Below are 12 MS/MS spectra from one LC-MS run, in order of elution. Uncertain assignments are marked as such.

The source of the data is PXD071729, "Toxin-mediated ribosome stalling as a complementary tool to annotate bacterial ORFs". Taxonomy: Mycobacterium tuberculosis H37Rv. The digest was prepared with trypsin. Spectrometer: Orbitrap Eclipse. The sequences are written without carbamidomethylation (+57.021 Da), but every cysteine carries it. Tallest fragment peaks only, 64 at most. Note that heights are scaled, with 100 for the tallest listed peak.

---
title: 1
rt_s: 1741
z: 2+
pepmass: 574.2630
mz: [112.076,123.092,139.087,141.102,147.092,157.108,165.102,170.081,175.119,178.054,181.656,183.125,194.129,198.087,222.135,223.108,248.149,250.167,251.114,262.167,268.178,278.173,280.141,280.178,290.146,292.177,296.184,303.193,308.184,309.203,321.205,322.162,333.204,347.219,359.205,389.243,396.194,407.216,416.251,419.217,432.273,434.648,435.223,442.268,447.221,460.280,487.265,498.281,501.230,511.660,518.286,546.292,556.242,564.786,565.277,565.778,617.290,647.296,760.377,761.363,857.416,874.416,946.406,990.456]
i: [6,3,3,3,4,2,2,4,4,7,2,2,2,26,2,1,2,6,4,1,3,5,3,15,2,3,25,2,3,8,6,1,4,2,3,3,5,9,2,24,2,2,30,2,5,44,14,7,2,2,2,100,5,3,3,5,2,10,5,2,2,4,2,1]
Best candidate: GSENLCPQSR, fairly high, 90%
Monoisotopic mass: 1146.5088 Da; Protein's organism: Mycobacterium tuberculosis
Matched peaks: {"157.108": "y1-H2O", "175.119": "y1", "487.265": "y4", "501.230": "b5", "647.296": "y5", "760.377": "y6", "874.416": "y7"}

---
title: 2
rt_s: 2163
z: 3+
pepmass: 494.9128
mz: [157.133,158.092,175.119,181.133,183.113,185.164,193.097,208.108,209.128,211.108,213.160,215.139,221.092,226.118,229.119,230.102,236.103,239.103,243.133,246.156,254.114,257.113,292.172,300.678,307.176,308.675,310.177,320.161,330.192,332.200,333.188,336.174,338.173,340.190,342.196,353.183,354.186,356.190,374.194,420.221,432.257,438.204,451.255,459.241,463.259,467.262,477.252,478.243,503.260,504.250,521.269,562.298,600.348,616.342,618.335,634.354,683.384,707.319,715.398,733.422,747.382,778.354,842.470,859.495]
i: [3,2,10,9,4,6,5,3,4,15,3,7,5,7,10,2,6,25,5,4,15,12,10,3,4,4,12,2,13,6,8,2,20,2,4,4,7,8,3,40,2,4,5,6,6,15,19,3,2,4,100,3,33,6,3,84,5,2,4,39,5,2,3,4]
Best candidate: ATATTISQM[+15.9949]SASAAR, low, 60%
Matched peaks: {"158.092": "y1-NH3", "175.119": "y1", "226.118": "b3-H2O", "246.156": "y2", "562.298": "y6"}

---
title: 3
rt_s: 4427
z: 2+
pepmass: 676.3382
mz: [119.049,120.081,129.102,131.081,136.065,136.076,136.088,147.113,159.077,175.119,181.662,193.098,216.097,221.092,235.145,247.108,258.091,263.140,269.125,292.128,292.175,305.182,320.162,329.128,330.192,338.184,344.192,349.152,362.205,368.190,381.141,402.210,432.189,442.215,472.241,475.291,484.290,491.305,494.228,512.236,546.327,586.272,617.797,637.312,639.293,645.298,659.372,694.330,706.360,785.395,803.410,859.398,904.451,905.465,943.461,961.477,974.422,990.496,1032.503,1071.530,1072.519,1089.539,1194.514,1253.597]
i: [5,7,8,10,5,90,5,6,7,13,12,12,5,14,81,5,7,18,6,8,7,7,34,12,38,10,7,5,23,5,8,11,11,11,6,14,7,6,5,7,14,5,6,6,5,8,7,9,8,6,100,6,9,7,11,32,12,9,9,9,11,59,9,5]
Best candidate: VYGAGTPCALGSAK, high, 99%
Monoisotopic mass: 1350.6602 Da; Protein's organism: Mycobacterium tuberculosis
Matched peaks: {"129.102": "y1-H2O", "136.076": "immonium Y", "147.113": "y1", "193.098": "YG-CO internal", "221.092": "YG internal", "235.145": "a2", "258.091": "PC internal", "263.140": "b2", "292.128": "YGA internal", "305.182": "y3", "320.162": "b3", "329.128": "PCA internal", "344.192": "y4-H2O", "349.152": "YGAG internal", "362.205": "y4", "402.210": "y8 2+", "442.215": "PCAL internal", "472.241": "y10-H2O 2+", "475.291": "y5", "546.327": "y6", "617.797": "y13-H2O 2+", "706.360": "y7", "785.395": "y8-H2O", "803.410": "y8", "904.451": "y9", "943.461": "y10-H2O", "961.477": "y10", "1071.530": "y12-H2O", "1072.519": "y12-NH3", "1089.539": "y12"}
Looks chimeric with: SAGYDDVSYGYR, charge 2, m/z 676.79; its peaks: b2 159.077, y1 175.119, b3 216.097, y2 338.184, y5 645.298, y7 859.398, y8 974.422, y10 1194.514

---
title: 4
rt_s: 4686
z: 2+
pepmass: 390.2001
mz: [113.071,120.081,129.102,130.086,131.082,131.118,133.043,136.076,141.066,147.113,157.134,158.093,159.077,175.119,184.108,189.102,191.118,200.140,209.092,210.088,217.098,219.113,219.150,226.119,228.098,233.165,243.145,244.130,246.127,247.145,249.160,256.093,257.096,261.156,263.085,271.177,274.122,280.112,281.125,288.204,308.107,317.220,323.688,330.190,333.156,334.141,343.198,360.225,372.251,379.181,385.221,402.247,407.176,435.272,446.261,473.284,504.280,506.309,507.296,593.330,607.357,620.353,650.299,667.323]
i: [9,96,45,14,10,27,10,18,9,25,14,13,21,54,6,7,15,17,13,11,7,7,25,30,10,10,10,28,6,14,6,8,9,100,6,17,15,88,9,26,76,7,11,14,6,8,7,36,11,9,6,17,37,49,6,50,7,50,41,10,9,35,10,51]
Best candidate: DAFEGLK, fairly high, 90%
Monoisotopic mass: 778.3861 Da; Protein's organism: Mycobacterium tuberculosis
Matched peaks: {"120.081": "immonium F", "129.102": "y1-H2O", "130.086": "y1-NH3", "147.113": "y1", "159.077": "a2", "317.220": "y3", "334.141": "b3", "446.261": "y4", "593.330": "y5"}

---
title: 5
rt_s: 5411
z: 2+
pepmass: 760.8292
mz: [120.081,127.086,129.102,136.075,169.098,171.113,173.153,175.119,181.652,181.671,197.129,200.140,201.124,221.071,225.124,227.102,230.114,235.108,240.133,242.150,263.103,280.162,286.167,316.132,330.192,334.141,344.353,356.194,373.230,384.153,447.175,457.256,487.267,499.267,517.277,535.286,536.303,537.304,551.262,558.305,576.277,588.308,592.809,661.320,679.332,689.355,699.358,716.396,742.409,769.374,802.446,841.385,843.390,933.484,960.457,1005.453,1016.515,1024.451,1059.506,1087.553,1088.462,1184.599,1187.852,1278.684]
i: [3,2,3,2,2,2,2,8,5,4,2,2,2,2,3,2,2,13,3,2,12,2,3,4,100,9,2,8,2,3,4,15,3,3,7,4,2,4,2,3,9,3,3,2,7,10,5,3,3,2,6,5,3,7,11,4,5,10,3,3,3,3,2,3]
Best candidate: DFAVGDM[+15.9949]FATQM[+15.9949]R, fairly high, 90%
Monoisotopic mass: 1519.6436 Da; Protein's organism: Mycobacterium tuberculosis
Matched peaks: {"120.081": "immonium F", "175.119": "y1", "235.108": "a2", "263.103": "b2", "316.132": "b3-H2O", "334.141": "b3", "487.267": "y4-CH4SO", "551.262": "y4", "558.305": "y5-CH4SO", "769.374": "y6", "1024.451": "y9-CH4SO", "1088.462": "y9"}

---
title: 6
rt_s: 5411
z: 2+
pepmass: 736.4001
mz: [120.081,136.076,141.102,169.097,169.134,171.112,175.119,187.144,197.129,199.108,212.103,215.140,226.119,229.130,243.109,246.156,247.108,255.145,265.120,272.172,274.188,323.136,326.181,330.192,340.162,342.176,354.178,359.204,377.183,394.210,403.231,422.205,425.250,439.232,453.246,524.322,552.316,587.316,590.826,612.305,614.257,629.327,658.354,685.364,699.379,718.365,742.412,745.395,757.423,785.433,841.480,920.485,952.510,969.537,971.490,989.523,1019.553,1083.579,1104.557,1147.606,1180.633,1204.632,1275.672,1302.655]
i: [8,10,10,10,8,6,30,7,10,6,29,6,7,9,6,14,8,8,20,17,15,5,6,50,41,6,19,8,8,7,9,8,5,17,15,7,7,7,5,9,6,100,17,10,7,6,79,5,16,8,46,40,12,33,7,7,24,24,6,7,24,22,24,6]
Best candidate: VPAGQVYVAVESPR, high, 99%
Monoisotopic mass: 1470.7831 Da; Protein's organism: Mycobacterium tuberculosis
Matched peaks: {"136.076": "immonium Y", "169.134": "a2", "175.119": "y1", "197.129": "b2", "226.119": "PAG internal", "255.145": "y2-NH3", "272.172": "y2", "342.176": "y3-NH3", "354.178": "PAGQ internal", "359.204": "y3", "425.250": "a5", "453.246": "b5", "524.322": "a6", "552.316": "b6", "587.316": "y5", "629.327": "y12-H2O 2+", "658.354": "y6", "757.423": "y7", "920.485": "y8", "1019.553": "y9", "1147.606": "y10", "1204.632": "y11", "1275.672": "y12"}
Looks chimeric with: EYPNQVLPEEVR, charge 2, m/z 736.87; its peaks: y2 274.188, y3 403.231, y6 742.412, y7 841.480, y8 969.537, y9 1083.579, y10 1180.633

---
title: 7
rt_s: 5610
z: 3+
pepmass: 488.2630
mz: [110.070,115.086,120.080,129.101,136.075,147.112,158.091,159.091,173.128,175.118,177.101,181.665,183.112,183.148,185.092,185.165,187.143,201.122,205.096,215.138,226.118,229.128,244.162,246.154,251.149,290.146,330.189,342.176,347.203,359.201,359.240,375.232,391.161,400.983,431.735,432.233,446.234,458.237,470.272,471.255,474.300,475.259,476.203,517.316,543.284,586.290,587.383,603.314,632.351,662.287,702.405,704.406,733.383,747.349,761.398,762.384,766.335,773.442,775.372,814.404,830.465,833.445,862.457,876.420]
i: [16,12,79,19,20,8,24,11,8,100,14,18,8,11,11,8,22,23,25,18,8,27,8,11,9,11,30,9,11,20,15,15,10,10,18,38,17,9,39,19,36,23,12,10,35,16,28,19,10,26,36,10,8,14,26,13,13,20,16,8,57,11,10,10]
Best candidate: GPQHLVEVQQTAR, high, 99%
Monoisotopic mass: 1461.7688 Da; Protein's organism: Mycobacterium tuberculosis
Matched peaks: {"110.070": "immonium H", "158.091": "y1-NH3", "175.118": "y1", "229.128": "y2-NH3", "246.154": "y2", "347.203": "y3", "458.237": "y4-NH3", "475.259": "y4", "586.290": "y5-NH3", "603.314": "y5", "632.351": "b6", "761.398": "b7", "814.404": "y7-NH3"}

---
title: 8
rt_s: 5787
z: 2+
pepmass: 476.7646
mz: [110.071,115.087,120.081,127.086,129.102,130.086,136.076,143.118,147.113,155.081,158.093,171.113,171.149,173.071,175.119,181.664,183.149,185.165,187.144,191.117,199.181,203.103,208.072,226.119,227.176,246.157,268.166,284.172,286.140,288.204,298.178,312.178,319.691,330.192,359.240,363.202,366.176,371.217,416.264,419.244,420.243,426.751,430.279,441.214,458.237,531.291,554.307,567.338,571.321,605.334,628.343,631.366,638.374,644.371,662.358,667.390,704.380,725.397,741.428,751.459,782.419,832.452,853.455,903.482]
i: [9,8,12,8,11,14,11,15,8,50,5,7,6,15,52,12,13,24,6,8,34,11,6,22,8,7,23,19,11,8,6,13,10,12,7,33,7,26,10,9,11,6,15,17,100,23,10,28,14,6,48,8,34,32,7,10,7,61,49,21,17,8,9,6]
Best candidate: VADLIEHR, high, 99%
Monoisotopic mass: 951.5138 Da; Protein's organism: Mycobacterium tuberculosis
Matched peaks: {"110.071": "immonium H", "143.118": "a2", "158.093": "y1-NH3", "171.113": "b2", "175.119": "y1", "286.140": "b3", "312.178": "y2", "554.307": "y4", "667.390": "y5", "782.419": "y6", "853.455": "y7"}
Looks chimeric with: LLPGLPADR, charge 2, m/z 476.29; its peaks: b2 227.176, y4 458.237, y5 571.321, y6 628.343, y7 725.397

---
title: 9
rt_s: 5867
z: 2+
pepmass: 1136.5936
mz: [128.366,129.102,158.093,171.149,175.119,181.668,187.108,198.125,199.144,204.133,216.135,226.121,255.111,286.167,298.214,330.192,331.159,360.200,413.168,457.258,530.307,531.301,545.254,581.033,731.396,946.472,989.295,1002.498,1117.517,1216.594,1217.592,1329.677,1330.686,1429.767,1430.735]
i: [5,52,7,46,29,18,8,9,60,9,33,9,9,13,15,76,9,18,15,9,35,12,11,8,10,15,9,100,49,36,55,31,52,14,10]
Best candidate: VVVSKDDTVIVDGGGTAEAVANR, fairly high, 90%
Monoisotopic mass: 2271.1707 Da; Protein's organism: Mycobacterium tuberculosis
Matched peaks: {"158.093": "y1-NH3", "171.149": "a2", "175.119": "y1", "187.108": "VS internal", "198.125": "SK-H2O internal", "199.144": "b2", "216.135": "SK internal", "298.214": "b3", "360.200": "y3", "530.307": "y5", "1002.498": "y11", "1117.517": "y12", "1216.594": "y13", "1329.677": "y14"}

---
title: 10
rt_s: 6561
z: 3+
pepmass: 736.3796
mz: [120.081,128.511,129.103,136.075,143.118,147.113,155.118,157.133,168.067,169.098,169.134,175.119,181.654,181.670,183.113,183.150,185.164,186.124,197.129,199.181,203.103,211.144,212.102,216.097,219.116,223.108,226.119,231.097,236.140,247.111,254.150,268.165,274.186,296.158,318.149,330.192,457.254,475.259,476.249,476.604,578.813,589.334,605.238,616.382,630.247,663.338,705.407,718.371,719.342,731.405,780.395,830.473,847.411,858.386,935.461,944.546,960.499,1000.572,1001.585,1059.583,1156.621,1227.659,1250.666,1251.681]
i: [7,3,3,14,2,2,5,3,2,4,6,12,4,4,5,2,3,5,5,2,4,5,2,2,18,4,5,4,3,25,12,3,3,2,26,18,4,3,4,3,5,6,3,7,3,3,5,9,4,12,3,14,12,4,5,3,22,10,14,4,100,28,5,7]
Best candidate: TESDGGTPLVSYGIVDTQLVR, fairly high, 90%
Monoisotopic mass: 2206.1117 Da; Protein's organism: Mycobacterium tuberculosis
Matched peaks: {"136.075": "immonium Y", "175.119": "y1", "203.103": "a2", "231.097": "b2", "274.186": "y2", "616.382": "y5", "630.247": "b7-H2O", "731.405": "y6", "830.473": "y7", "858.386": "b9", "1000.572": "y9", "1250.666": "y11"}

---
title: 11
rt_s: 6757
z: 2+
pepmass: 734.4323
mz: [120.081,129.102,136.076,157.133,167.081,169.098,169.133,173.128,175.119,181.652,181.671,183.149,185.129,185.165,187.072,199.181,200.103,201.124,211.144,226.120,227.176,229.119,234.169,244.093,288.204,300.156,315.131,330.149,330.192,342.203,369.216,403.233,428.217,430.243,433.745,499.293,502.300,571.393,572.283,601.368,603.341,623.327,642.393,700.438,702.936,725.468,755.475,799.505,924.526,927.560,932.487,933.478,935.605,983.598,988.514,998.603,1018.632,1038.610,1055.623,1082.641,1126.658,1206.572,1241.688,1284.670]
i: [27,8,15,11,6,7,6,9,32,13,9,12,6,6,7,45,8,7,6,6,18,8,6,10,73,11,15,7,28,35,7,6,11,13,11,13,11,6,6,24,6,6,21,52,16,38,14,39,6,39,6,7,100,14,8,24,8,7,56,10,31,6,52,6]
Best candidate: LLDAGAQVVVVDLR, high, 99%
Monoisotopic mass: 1466.8457 Da; Protein's organism: Mycobacterium tuberculosis
Matched peaks: {"175.119": "y1", "187.072": "DA internal", "199.181": "a2", "200.103": "AQ internal", "201.124": "LD-CO internal", "227.176": "b2", "229.119": "LD internal", "244.093": "DAG internal", "288.204": "y2", "300.156": "LDA internal", "315.131": "DAGA internal", "342.203": "b3", "403.233": "y3", "502.300": "y4", "601.368": "y5", "700.438": "y6", "799.505": "y7", "927.560": "y8", "998.603": "y9", "1055.623": "y10", "1126.658": "y11", "1241.688": "y12"}

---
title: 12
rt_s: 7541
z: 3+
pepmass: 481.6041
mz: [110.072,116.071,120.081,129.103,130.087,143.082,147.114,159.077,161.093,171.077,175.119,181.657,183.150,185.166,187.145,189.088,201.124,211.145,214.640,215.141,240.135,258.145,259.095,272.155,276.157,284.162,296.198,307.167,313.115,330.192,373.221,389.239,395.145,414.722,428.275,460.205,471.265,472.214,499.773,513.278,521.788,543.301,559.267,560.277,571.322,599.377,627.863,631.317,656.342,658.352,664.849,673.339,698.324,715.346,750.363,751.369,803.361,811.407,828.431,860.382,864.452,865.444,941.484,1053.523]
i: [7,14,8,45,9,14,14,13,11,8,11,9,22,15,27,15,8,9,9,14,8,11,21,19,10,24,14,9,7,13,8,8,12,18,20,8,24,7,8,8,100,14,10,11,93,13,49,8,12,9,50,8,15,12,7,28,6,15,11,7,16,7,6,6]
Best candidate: STIVTLLGDDRPR, high, 99%
Monoisotopic mass: 1441.7889 Da; Protein's organism: Mycobacterium tuberculosis
Matched peaks: {"161.093": "a2", "171.077": "b2-H2O", "175.119": "y1", "187.145": "TI-CO internal", "189.088": "b2", "201.124": "VT internal", "214.640": "y3 2+", "215.141": "TI internal", "272.155": "y4 2+", "284.162": "b3-H2O", "414.722": "y7 2+", "428.275": "y3", "471.265": "y8 2+", "513.278": "y9-NH3 2+", "521.788": "y9 2+", "543.301": "y4", "571.322": "y10 2+", "627.863": "y11 2+", "698.324": "y6-NH3", "715.346": "y6", "811.407": "y7-NH3", "828.431": "y7"}